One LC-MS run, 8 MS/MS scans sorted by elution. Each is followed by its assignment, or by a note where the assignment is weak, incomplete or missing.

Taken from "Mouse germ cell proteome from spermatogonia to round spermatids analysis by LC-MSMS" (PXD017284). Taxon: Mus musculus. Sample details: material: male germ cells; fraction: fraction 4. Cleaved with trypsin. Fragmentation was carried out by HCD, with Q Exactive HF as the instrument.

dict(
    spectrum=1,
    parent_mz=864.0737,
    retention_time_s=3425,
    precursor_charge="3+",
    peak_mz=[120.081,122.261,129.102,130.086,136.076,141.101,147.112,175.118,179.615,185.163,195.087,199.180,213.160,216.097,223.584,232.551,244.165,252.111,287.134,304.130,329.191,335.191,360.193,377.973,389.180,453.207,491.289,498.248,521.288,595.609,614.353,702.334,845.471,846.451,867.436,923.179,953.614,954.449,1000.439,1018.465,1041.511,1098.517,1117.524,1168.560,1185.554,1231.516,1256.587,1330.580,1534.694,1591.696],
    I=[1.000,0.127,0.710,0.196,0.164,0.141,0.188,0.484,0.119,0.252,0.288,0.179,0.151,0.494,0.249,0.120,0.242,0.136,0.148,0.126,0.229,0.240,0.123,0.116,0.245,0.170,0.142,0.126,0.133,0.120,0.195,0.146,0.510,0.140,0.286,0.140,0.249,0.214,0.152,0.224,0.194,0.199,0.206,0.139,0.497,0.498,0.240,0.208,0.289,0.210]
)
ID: VEHSPFSSFVSQASGSSSSATSVTSK with an M+2 precursor (prob. 90%)
Theoretical neutral mass: 2587.2038 Da; Cleavages seen: 11 of 25; Taxon: Mus musculus; Order not shown by the fragments: V1-S4, P5-F9, S11-Q12, S18-T21, S22-V23, T24-S25
Peaks accounted for: 120.08 [immonium F]; 129.10 [y1-H2O]; 130.09 [y1-NH3]; 147.11 [y1]; 216.10 [internal-ASG]; 287.13 [internal-SQA]; 335.19 [y3]; 453.21 [b4]; 521.29 [y5]; 702.33 [b13^2]; 867.44 [y9]; 1000.44 [b9-H2O]; 1018.47 [b9]; 1041.51 [y11]; 1098.52 [y12]; 1117.52 [b10]; 1185.55 [y13]; 1256.59 [y14]

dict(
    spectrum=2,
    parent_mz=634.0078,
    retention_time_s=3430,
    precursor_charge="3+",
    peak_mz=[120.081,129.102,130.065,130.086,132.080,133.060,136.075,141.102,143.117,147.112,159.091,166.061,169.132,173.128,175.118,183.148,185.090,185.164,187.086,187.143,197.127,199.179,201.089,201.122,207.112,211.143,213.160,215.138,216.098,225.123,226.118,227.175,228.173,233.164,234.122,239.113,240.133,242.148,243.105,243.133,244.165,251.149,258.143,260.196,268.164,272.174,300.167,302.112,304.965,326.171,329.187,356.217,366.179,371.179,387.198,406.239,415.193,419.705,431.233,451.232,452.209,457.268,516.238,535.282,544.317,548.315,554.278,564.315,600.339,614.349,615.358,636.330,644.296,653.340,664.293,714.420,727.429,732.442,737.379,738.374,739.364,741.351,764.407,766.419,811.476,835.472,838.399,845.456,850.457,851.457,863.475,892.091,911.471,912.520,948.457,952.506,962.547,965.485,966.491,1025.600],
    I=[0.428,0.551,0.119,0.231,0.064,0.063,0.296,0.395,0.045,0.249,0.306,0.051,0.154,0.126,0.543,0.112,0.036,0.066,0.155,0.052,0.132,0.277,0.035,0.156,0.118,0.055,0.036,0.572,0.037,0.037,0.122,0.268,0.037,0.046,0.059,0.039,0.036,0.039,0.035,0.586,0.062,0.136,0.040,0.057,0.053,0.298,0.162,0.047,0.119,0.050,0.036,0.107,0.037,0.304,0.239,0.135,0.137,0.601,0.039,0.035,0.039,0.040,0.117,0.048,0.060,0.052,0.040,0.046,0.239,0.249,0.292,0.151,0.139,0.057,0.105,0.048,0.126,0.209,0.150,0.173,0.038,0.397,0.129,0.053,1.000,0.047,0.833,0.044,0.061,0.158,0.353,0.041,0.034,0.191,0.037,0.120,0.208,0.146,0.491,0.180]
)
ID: VPIHTLAMVVPPQEPDR with an M+1 precursor (prob. 99%)
Theoretical neutral mass: 1898.0084 Da; Cleavages seen: 11 of 16; Order not shown by the fragments: V1-P2, I3-T5, L6-A7, P15-D16
Peaks accounted for: 169.13 [a2]; 175.12 [y1]; 197.13 [b2]; 371.18 [y6^2]; 387.20 [y3]; 419.71 [y7^2]; 452.21 [internal-PPQE]; 516.24 [y4]; 548.32 [b5]; 644.30 [y5]; 664.29 [internal-PPQEPD]; 714.42 [b7-H2O]; 732.44 [b7]; 741.35 [y6]; 838.40 [y7]; 845.46 [b8-H2O]; 863.48 [b8]; 962.55 [b9]

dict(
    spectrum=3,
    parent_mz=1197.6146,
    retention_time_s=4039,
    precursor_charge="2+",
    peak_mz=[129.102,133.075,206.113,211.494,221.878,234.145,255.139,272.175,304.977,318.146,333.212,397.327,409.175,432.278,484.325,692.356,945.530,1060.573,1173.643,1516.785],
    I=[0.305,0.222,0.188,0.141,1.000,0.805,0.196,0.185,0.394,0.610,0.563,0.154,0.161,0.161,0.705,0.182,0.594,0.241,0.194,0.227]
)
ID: YTALDKWTNQLN[+0.9840]SLNQAVVSK (prob. 85%) or anything else (prob. 15%)
Theoretical neutral mass: 2393.2227 Da; Cleavages seen: 8 of 20; Taxon: Mus musculus; Order not shown by the fragments: Y1-K6, T8-Q10, S13-A17, S20-K21
Peaks accounted for: 129.10 [y1-H2O]; 234.15 [y2]; 318.15 [b3-H2O]; 333.21 [y3]; 432.28 [y4]; 692.36 [b6]; 945.53 [y9]; 1060.57 [y10]; 1173.64 [y11]; 1516.79 [y14]

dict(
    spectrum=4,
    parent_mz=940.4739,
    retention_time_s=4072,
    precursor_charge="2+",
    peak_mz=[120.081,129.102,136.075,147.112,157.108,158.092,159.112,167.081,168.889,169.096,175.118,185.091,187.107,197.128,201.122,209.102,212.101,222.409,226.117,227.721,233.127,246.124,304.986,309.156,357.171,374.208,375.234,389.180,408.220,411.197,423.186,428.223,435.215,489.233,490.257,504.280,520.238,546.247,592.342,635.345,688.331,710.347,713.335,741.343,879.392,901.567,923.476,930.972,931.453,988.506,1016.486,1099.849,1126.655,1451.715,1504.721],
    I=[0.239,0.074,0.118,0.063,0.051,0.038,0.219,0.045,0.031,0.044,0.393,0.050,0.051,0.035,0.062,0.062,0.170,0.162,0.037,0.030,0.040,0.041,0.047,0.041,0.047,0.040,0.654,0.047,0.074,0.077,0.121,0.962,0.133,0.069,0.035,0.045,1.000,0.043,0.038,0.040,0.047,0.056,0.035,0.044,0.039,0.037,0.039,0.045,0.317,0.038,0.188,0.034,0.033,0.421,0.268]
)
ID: RVGDGAGGAFQPYLDSLR with an M+1 precursor (prob. 90%)
Theoretical neutral mass: 1877.9384 Da; Cleavages seen: 5 of 17; Taxon: Mus musculus; Order not shown by the fragments: R1-D4, G5-Q11, P12-L14, S16-L17
Peaks accounted for: 120.08 [immonium F]; 136.08 [immonium Y]; 157.11 [y1-H2O]; 158.09 [y1-NH3]; 175.12 [y1]; 201.12 [internal-SL]; 226.12 [internal-QP]; 374.21 [internal-PYL]; 375.23 [y3]; 389.18 [internal-QPY]; 411.20 [b4-NH3]; 428.22 [b4]; 489.23 [internal-PYLD]; 490.26 [y4]; 930.97 [precursor-H2O^2]; 931.45 [precursor-NH3^2]; 1016.49 [b11]; 1451.72 [y14]; 1504.72 [b15]

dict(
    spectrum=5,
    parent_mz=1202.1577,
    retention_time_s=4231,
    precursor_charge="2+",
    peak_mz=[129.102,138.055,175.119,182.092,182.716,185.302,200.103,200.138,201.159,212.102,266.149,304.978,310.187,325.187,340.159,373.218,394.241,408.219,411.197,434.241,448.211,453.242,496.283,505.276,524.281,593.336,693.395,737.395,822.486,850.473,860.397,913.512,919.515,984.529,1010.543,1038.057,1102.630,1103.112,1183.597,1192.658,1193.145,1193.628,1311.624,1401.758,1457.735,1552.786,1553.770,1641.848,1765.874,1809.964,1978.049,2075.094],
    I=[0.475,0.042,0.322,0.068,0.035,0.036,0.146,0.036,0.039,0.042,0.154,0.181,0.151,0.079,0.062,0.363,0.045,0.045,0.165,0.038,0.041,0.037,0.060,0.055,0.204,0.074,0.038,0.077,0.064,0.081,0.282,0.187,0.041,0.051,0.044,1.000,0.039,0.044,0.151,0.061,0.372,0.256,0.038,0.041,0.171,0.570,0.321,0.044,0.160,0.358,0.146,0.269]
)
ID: QAKPPAPAAISESVAAPAALLSADR with an M+1 precursor (prob. 90%)
Theoretical neutral mass: 2401.2965 Da; Cleavages seen: 10 of 24; Taxon: Mus musculus; Order not shown by the fragments: Q1-A2, P5-A6, P7-A8, A9-I10, S11-A15, P17-L21, S22-D24
Peaks accounted for: 175.12 [y1]; 182.09 [b2-H2O]; 200.10 [b2]; 200.14 [internal-AK]; 266.15 [internal-PPA]; 310.19 [b3-H2O]; 394.24 [internal-AKPP]; 408.22 [b4-NH3]; 448.21 [y4]; 505.28 [b5-NH3]; 593.34 [b6]; 913.51 [y9]; 984.53 [y10]; 1038.06 [y22^2]; 1192.66 [precursor-H2O^2]; 1193.15 [precursor-NH3^2]; 1401.76 [b15-NH3]; 1457.74 [y15]; 1641.85 [y17]; 1809.96 [y19]; 1978.05 [y21]; 2075.09 [y22]

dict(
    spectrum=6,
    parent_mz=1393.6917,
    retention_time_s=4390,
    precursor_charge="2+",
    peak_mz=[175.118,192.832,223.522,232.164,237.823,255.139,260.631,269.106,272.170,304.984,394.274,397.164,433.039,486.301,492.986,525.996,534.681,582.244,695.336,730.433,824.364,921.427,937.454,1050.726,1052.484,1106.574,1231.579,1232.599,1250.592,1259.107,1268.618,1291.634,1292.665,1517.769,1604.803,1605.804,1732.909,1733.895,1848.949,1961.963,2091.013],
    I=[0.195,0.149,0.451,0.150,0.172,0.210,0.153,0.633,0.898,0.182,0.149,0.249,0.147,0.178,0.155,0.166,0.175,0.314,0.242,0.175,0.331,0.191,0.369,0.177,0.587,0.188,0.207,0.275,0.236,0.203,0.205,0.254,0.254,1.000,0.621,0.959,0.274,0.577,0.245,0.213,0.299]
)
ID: MHQGQLEIDKSPEGQFTQLMTLPR with an M+2 precursor (prob. 99%)
Theoretical neutral mass: 2783.3735 Da; Cleavages seen: 13 of 23; Taxon: Mus musculus; Order not shown by the fragments: M1-H2, G4-Q5, P12-Q18, L19-M20, T21-L22
Peaks accounted for: 175.12 [y1]; 269.11 [b2]; 272.17 [y2]; 397.16 [b3]; 486.30 [y4]; 582.24 [b5]; 695.34 [b6]; 730.43 [y6]; 824.36 [b7]; 937.45 [b8]; 1052.48 [b9]; 1250.59 [b11-NH3]; 1517.77 [y13]; 1604.80 [y14]; 1605.80 [y14 iso1]; 1732.91 [y15]

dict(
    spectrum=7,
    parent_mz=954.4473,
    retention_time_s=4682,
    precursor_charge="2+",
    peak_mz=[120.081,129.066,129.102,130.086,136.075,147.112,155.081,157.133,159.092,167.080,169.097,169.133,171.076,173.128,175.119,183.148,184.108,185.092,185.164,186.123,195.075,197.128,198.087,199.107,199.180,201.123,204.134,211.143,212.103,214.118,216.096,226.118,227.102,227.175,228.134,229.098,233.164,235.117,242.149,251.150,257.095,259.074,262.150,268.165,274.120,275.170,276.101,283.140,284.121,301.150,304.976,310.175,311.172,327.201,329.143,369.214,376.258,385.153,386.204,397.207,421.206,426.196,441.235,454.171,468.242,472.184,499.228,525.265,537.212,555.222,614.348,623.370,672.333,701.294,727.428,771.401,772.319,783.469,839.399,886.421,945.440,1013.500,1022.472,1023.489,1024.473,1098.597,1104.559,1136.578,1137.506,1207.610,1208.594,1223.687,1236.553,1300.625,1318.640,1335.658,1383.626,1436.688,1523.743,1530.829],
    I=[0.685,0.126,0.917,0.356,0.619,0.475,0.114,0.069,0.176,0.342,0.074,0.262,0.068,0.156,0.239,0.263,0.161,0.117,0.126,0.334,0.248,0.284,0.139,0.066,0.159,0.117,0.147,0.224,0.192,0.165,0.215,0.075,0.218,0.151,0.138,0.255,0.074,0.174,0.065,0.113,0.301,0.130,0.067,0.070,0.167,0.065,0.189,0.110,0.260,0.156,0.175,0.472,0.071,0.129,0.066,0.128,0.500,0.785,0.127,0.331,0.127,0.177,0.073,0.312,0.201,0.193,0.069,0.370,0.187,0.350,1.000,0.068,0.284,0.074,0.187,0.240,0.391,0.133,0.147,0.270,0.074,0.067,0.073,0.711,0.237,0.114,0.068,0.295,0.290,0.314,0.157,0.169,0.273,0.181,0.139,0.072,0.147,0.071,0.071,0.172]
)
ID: C[+39.9949]LQSTQAIHDVFSQYK (prob. 75%) or anything else (prob. 25%)
Peaks accounted for: 120.08 [immonium F]; 129.10 [y1-H2O]; 130.09 [y1-NH3]; 136.08 [immonium Y]; 147.11 [y1]; 198.09 [internal-QS-H2O]; 216.10 [internal-QS]; 229.10 [a2]; 242.15 [internal-LQ]; 251.15 [internal-IH]; 257.10 [b2]; 283.14 [internal-TQA-H2O]; 301.15 [internal-TQA]; 310.18 [y2]; 385.15 [b3]; 421.21 [y3-NH3]; 454.17 [b4-H2O]; 472.18 [b4]; 499.23 [internal-HDVF]; 525.27 [y4]; 555.22 [b5-H2O]; 672.33 [y5]; 701.29 [b6]; 771.40 [y6]; 772.32 [b7]; 886.42 [y7]; 945.44 [precursor-H2O^2]; 1022.47 [b9]; 1023.49 [y8]; 1136.58 [y9]; 1137.51 [b10]; 1207.61 [y10]; 1236.55 [b11]; 1318.64 [y11-NH3]; 1335.66 [y11]; 1383.63 [b12]; 1436.69 [y12]; 1523.74 [y13]

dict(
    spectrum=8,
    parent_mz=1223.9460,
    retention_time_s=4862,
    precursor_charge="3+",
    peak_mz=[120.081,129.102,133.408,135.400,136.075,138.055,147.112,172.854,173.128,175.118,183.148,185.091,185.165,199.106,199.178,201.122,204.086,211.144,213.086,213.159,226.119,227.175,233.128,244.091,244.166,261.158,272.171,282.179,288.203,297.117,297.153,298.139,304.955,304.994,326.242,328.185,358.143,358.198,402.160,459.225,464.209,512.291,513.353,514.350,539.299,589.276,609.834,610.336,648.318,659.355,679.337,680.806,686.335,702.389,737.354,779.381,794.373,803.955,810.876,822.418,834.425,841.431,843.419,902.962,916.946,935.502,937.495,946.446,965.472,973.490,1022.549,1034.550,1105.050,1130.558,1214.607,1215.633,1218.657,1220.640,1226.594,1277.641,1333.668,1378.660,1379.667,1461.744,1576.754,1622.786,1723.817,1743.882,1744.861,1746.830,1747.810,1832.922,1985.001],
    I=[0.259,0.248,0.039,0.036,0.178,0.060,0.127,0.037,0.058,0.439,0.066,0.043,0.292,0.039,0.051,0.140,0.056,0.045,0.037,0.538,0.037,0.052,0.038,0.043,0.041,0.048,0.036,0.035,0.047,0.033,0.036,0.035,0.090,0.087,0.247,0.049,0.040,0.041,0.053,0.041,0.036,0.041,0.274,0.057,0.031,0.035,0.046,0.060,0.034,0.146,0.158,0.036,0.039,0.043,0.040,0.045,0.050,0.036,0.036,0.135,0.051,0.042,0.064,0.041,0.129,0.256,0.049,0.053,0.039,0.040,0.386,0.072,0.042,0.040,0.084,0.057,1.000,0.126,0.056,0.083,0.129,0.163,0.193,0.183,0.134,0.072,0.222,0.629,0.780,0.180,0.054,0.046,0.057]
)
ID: VLIVDWDVHHGQGTQFIFDQDPSVLYFSIHR with an M+1 precursor (prob. 99%)
Theoretical neutral mass: 3667.8212 Da; Cleavages seen: 19 of 30; Taxon: Mus musculus; Order not shown by the fragments: V1-L2, V4-D7, V8-H9, G11-T14, P22-V24, I29-H30
Peaks accounted for: 120.08 [immonium F]; 136.08 [immonium Y]; 173.13 [internal-SI-CO]; 175.12 [y1]; 185.09 [internal-PS]; 185.17 [a2]; 199.18 [internal-LI-CO]; 201.12 [internal-SI]; 213.09 [internal-DP]; 213.16 [b2]; 227.18 [internal-LI]; 244.09 [internal-DQ]; 261.16 [internal-FI]; 326.24 [b3]; 328.19 [internal-IVD]; 512.29 [y4]; 539.30 [b9^2]; 609.83 [y10^2]; 610.34 [y10^2 iso1]; 659.36 [y5]; 779.38 [b14^2]; 822.42 [y6]; 834.43 [b15-H2O^2]; 841.43 [b7]; 843.42 [b15^2]; 916.95 [b16^2]; 935.50 [y7]; 973.49 [b17^2]; 1214.61 [b10]; 1218.66 [y10]; 1333.67 [y11]; 1461.74 [y12]; 1576.75 [y13]; 1622.79 [b28^2]; 1723.82 [y14]; 1832.92 [b16]